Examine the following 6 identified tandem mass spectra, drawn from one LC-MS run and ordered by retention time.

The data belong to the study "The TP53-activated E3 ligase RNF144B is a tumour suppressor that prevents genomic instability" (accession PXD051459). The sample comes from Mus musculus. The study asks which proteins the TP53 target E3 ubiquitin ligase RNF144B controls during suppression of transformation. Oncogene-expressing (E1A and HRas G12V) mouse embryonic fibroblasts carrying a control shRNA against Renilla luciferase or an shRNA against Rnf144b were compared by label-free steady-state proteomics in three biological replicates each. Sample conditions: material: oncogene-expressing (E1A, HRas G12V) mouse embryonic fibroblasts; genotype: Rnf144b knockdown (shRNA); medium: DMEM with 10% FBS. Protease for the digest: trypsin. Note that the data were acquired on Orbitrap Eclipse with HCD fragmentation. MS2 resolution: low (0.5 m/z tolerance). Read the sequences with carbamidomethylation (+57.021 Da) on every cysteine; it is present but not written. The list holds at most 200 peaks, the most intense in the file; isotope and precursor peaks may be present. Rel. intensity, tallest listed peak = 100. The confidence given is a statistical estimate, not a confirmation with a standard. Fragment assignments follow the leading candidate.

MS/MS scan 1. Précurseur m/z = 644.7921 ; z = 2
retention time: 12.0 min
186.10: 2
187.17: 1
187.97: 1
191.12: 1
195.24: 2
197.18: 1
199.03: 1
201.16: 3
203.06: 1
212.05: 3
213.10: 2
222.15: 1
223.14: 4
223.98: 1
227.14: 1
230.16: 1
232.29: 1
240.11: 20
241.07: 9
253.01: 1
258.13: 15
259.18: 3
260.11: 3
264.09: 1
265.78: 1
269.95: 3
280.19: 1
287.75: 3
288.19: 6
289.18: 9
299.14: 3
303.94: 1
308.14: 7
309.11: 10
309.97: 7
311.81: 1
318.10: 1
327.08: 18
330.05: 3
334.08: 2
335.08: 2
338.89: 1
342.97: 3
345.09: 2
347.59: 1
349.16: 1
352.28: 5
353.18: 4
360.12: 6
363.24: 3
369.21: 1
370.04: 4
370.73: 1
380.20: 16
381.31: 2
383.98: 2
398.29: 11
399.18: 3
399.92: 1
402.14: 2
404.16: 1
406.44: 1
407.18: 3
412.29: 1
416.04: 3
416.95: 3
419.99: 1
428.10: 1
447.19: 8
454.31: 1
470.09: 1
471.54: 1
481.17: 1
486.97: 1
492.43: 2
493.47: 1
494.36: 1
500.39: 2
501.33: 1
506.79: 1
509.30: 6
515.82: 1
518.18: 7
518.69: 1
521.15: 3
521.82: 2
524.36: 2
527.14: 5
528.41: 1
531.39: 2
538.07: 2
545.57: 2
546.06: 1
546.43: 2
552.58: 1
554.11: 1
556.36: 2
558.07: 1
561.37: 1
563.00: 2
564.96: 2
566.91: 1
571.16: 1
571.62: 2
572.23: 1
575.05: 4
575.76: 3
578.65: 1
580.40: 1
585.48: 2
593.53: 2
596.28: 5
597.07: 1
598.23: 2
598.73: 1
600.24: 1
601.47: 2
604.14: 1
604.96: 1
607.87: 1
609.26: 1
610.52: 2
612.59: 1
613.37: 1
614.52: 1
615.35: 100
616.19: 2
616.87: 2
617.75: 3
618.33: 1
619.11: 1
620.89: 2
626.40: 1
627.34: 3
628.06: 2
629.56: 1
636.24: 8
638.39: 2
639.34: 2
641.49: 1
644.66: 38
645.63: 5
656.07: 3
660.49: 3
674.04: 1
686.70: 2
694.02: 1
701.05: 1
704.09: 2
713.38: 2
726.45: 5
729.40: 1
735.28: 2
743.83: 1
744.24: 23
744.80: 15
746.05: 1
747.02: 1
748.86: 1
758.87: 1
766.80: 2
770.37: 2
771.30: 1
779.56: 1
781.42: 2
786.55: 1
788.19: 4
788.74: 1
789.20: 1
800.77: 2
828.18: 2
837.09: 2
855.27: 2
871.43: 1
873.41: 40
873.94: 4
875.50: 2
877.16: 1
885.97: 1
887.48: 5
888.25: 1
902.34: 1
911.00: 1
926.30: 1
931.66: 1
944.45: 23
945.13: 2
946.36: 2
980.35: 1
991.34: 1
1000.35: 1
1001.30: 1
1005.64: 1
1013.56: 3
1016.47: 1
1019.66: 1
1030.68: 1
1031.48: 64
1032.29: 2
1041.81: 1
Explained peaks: [(289.18, "y3"), (360.12, "y4"), (447.19, "y5"), (518.18, "y6"), (615.35, "y7"), (744.24, "y8"), (873.41, "y9"), (944.45, "y10"), (1031.48, "y11"), (258.13, "b2"), (726.45, "y8-H2O"), (1013.56, "y11-H2O"), (240.11, "b2-H2O"), (327.08, "b3-H2O"), (398.29, "b4-H2O"), (527.14, "b5-H2O"), (616.19, "y7 isotope"), (1032.29, "y11 isotope")]
Best match: EQSAEEPASAGGR 0.99
Molecular formula: C50H81N17O23 | Precursor mass error: +0.4 ppm | Explained intensity: 47% | Source protein: Intron Large complex component GCFC2 (Gcfc2, Q8BKT3) | Neutral mass: 1287.570 Da

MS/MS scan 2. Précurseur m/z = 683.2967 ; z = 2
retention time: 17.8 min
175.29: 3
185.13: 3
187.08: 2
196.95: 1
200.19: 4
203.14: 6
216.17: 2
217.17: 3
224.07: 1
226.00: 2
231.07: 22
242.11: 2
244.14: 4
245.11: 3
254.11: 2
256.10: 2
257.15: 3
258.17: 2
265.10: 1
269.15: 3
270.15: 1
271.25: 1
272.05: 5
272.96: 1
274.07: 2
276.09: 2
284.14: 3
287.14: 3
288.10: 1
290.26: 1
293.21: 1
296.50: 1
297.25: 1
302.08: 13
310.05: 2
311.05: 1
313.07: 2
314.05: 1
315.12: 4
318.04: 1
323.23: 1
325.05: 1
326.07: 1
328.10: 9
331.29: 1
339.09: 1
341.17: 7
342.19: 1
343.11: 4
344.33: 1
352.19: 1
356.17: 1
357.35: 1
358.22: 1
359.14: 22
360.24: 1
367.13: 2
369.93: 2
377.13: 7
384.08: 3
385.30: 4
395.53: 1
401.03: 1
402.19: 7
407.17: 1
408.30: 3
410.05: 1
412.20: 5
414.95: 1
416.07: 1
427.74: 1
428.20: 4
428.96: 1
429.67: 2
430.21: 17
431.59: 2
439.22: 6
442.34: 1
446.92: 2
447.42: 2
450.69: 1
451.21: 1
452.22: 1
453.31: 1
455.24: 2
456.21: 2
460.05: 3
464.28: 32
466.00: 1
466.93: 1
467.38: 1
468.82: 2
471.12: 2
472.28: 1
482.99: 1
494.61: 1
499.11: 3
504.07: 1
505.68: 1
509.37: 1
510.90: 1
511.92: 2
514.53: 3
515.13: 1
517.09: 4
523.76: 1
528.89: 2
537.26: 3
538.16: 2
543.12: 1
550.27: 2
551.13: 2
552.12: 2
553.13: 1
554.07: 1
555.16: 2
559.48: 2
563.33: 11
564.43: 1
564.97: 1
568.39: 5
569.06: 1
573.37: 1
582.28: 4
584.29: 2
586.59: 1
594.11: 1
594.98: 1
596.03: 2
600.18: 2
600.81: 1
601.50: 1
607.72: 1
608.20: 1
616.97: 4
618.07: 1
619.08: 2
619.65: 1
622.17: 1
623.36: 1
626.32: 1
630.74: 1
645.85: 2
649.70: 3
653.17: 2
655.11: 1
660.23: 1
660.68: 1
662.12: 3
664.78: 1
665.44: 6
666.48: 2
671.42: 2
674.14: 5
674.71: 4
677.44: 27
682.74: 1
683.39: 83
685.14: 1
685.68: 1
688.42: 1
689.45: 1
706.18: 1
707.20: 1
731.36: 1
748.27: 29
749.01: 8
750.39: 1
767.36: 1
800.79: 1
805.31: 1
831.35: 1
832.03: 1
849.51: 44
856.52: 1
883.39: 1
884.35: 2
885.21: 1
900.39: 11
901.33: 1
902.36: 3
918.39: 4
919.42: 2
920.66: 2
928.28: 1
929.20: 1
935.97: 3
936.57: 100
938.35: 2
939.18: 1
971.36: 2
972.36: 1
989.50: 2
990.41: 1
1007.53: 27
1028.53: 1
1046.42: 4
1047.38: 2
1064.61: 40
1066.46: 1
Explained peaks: [(175.29, "y1"), (464.28, "y4"), (563.33, "y5"), (677.44, "y6"), (748.27, "y7"), (849.51, "y8"), (936.57, "y9"), (1007.53, "y10"), (1064.61, "y11"), (231.07, "b2"), (302.08, "b3"), (359.14, "b4"), (430.21, "b5"), (902.36, "b10"), (918.39, "y9-H2O"), (284.14, "b3-H2O"), (341.17, "b4-H2O"), (412.20, "b5-H2O"), (600.18, "b7-H2O"), (971.36, "b11-H2O"), (203.14, "a2"), (274.07, "a3"), (402.19, "a5"), (360.24, "b4 isotope"), (564.43, "y5 isotope"), (919.42, "y9-H2O isotope"), (972.36, "b11-H2O isotope")]
Best match: DDAGASTANVSSDR 0.99
Molecular formula: C51H84N18O26 | Precursor mass error: -1.1 ppm | Explained intensity: 51% | Source protein: Coiled-coil domain-containing protein 43 (Ccdc43, Q9CR29) | Neutral mass: 1364.579 Da

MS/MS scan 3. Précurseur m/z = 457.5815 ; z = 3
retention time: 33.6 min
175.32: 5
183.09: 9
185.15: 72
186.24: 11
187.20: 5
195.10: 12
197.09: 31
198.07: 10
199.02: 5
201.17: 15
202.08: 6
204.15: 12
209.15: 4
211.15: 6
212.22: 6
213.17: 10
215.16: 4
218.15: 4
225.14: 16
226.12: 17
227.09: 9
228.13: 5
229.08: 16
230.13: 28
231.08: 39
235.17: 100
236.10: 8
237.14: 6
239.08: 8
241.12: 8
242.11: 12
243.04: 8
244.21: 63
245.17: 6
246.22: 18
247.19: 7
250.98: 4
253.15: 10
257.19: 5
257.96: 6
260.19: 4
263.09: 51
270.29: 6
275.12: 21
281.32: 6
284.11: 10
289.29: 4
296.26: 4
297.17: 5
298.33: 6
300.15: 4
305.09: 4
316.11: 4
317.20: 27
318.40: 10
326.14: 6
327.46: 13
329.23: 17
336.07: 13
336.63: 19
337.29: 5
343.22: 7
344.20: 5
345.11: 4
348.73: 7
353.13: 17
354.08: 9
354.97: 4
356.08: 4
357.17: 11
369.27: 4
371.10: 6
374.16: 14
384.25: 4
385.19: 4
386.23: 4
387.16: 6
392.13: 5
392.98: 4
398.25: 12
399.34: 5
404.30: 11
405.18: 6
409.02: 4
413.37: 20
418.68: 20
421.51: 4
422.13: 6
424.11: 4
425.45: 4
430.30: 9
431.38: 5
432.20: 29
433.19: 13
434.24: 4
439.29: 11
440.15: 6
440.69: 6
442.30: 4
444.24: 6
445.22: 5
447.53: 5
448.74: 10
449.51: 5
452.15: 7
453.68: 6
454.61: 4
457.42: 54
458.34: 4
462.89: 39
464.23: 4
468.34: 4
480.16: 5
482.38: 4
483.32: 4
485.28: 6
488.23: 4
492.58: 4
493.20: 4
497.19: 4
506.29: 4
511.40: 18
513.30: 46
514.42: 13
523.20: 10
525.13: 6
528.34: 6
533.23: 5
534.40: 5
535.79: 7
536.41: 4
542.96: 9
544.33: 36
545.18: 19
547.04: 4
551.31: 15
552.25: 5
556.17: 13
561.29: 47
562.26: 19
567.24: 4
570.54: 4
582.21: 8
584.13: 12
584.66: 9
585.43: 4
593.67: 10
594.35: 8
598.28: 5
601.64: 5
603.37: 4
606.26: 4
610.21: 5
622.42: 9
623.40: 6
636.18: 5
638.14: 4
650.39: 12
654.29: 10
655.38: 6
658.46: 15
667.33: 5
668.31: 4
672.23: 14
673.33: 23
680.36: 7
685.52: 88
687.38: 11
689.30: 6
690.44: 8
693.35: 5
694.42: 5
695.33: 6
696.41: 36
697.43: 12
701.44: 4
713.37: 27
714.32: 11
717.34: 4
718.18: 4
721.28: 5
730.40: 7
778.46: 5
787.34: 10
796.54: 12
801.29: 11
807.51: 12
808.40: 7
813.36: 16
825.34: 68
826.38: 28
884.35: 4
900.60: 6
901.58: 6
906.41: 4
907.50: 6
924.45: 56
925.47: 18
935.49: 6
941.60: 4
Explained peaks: [(244.21, "y2"), (343.22, "y3"), (430.30, "y4"), (658.46, "y6"), (787.34, "y7"), (551.31, "y10++"), (270.29, "b2"), (398.25, "b3"), (513.30, "b4"), (713.37, "b6"), (357.17, "b6++"), (514.42, "b4 isotope"), (714.32, "b6 isotope")]
Best match: RLQDAELDSVPK 0.99
Molecular formula: C58H99N17O21 | Precursor mass error: +1.8 ppm | Explained intensity: 10% | Source protein: Synaptosomal-associated protein 29 (Snap29, Q9ERB0) | Neutral mass: 1369.723 Da

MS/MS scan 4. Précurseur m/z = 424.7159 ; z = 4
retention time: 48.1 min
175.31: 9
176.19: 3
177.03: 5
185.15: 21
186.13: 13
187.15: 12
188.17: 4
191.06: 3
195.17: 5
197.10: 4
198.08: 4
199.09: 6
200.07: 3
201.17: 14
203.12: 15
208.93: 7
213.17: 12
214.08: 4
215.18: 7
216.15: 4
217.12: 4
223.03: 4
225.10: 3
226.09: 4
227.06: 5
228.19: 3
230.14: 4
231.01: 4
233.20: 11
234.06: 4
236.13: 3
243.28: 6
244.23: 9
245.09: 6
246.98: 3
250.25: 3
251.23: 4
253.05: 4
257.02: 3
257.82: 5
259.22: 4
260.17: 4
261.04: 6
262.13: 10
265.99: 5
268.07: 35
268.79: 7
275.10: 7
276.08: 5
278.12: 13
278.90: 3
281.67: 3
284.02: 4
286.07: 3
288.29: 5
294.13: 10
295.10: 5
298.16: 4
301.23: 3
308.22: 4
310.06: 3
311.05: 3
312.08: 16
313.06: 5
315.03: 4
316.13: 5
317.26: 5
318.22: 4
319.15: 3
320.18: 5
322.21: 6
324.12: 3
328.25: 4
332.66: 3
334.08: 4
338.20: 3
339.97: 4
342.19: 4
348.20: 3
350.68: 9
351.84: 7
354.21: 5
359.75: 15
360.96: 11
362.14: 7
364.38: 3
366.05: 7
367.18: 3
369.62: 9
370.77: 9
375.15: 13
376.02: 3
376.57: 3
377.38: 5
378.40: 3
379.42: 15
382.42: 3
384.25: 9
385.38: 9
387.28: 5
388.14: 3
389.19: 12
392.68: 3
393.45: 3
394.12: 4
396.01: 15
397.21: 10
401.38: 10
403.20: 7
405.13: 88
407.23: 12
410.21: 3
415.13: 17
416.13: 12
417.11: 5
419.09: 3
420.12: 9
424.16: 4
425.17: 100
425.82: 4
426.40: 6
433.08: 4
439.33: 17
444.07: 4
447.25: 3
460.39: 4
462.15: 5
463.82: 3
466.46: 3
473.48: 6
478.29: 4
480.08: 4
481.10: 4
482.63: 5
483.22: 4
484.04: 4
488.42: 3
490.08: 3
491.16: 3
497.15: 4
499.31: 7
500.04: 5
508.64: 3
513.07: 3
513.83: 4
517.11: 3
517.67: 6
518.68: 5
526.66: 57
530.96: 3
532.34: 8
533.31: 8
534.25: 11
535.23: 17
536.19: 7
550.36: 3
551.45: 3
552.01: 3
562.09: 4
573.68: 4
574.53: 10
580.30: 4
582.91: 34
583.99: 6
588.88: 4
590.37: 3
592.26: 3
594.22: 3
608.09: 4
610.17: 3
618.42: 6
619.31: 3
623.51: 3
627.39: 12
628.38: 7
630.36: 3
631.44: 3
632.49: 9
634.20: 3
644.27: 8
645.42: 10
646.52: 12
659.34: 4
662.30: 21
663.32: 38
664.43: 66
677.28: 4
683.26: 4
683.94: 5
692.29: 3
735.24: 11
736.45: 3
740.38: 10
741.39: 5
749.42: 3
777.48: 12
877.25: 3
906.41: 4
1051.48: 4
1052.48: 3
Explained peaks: [(262.13, "y2"), (375.15, "y3"), (740.38, "y6"), (439.33, "y7++"), (526.66, "y9++"), (582.91, "y10++"), (389.19, "y10+++"), (632.49, "y11++"), (203.12, "b2"), (532.34, "b5"), (645.42, "b6"), (535.23, "b10++"), (244.23, "y2-H2O"), (185.15, "b2-H2O"), (415.13, "b4-H2O"), (401.38, "b8-H2O++"), (627.39, "y5 or b6-H2O"), (376.02, "y3 isotope"), (741.39, "y6 isotope")]
Best match: AMETVLSSHIHDLDK 0.99
Molecular formula: C72H118N20O25S | Precursor mass error: +2.8 ppm | Explained intensity: 18% | Source protein: Maestro heat-like repeat-containing protein family member 1 (Mroh1, E0CZ22) | Neutral mass: 1694.834 Da

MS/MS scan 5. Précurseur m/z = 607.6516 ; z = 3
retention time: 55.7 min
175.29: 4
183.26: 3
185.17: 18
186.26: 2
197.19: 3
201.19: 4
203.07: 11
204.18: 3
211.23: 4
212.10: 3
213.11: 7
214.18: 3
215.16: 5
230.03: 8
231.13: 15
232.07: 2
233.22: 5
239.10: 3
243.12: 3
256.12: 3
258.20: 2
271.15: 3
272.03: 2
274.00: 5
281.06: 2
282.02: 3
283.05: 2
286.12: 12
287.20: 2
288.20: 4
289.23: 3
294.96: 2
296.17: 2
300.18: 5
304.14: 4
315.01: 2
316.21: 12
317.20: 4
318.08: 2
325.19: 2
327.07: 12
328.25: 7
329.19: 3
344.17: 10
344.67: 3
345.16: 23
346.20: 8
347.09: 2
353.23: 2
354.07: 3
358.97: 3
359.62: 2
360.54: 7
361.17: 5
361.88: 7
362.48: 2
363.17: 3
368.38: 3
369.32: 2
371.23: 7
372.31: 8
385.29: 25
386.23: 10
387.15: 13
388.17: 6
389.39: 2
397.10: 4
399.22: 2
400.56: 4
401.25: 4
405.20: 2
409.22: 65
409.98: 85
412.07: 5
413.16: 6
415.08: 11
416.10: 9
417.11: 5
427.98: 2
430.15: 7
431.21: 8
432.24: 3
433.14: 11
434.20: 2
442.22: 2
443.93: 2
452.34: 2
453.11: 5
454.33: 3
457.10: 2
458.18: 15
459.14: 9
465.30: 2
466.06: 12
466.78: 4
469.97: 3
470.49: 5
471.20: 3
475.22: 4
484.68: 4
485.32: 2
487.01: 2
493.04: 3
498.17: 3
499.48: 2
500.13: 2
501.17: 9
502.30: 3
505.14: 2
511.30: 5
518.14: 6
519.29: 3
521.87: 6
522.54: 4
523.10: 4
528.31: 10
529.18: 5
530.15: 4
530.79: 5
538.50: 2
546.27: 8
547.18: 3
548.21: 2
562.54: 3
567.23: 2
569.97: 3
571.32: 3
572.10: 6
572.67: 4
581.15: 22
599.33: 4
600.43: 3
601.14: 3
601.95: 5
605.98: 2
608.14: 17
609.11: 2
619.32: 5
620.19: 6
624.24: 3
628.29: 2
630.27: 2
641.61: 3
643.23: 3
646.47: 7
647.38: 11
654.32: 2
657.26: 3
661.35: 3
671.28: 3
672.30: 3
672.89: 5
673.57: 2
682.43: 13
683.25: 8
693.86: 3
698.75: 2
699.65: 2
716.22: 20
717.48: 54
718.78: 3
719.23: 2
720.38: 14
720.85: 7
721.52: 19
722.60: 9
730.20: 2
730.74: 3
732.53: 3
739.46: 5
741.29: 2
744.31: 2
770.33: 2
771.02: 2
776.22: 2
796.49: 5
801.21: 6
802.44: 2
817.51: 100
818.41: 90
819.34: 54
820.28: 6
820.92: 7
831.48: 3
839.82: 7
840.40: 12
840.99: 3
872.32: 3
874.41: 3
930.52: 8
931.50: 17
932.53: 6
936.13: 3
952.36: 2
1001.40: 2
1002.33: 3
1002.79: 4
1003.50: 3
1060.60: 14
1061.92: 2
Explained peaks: [(288.20, "y2"), (385.29, "y3"), (720.38, "y6"), (817.51, "y7"), (409.22, "y7++"), (930.52, "y8"), (466.06, "y8++"), (581.15, "y10++"), (345.16, "b4"), (458.18, "b5"), (1003.50, "b10"), (327.07, "b4-H2O")]
Best match: AASDIAMTELPPTHPIR picked at isotope +1 0.90; SVSALGSCGPRIAVSGFR 0.05
Another sequence also explains some of the peaks.
Molecular formula: C79H130N22O25S | Explained intensity: 21% | Neutral mass: 1819.933 Da (M+1 peak)

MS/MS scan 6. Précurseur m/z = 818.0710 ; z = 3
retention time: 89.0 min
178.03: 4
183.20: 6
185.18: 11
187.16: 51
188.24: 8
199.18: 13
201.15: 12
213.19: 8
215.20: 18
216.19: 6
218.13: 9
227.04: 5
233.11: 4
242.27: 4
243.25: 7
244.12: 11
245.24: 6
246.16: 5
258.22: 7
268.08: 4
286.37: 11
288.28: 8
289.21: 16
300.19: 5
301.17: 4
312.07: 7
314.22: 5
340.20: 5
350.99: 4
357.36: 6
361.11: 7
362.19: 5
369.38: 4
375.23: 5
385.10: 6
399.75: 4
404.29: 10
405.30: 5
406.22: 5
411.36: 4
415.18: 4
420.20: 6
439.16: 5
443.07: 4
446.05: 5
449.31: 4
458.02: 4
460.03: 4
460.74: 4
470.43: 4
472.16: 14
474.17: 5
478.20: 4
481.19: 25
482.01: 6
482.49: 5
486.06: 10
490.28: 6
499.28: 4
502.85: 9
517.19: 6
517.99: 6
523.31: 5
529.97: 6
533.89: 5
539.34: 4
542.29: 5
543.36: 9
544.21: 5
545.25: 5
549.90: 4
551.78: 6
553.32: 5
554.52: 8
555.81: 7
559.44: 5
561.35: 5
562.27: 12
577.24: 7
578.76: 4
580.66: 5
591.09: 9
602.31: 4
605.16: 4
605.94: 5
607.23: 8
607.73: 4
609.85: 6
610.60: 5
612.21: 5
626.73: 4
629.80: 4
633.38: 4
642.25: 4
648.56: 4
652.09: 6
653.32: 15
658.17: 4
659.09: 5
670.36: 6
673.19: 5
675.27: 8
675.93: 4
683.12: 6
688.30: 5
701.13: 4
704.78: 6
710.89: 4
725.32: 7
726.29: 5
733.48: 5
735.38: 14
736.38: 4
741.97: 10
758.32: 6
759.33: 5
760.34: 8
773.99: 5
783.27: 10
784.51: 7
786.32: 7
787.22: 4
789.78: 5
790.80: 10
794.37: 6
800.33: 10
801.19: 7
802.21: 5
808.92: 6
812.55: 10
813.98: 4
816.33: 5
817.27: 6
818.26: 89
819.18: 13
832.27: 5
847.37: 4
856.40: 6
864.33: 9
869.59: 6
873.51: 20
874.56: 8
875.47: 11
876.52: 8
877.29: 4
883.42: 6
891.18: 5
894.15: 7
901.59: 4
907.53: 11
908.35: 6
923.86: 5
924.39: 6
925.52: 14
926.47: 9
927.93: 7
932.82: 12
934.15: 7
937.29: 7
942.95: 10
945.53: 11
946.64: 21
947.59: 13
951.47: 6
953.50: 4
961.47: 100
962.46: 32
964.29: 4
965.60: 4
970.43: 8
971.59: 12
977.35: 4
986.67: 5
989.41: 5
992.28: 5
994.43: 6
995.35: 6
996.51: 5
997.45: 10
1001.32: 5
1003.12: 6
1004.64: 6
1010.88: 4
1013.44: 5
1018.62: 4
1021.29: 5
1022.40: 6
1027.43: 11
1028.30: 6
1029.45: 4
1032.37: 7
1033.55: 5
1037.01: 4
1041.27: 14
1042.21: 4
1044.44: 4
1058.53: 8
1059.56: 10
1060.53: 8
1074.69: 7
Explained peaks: [(288.28, "y2"), (375.23, "y3"), (490.28, "y4"), (577.24, "y5"), (289.21, "y5++"), (735.38, "y7"), (864.33, "y8"), (961.47, "y9"), (481.19, "y9++"), (213.19, "b2"), (449.31, "b4"), (562.27, "b5"), (925.52, "b8"), (543.36, "b9++"), (907.53, "b8-H2O"), (185.18, "a2"), (736.38, "y7 isotope"), (908.35, "b8-H2O isotope"), (926.47, "b8 isotope"), (962.46, "y9 isotope")]
Best match: LVVHLYSLCQMFPESASDSIR 0.99
Molecular formula: C108H170N28O33S2 | Precursor mass error: -0.6 ppm | Explained intensity: 19% | Source protein: Nucleolar protein 14 (Nop14, Q8R3N1) | Neutral mass: 2451.191 Da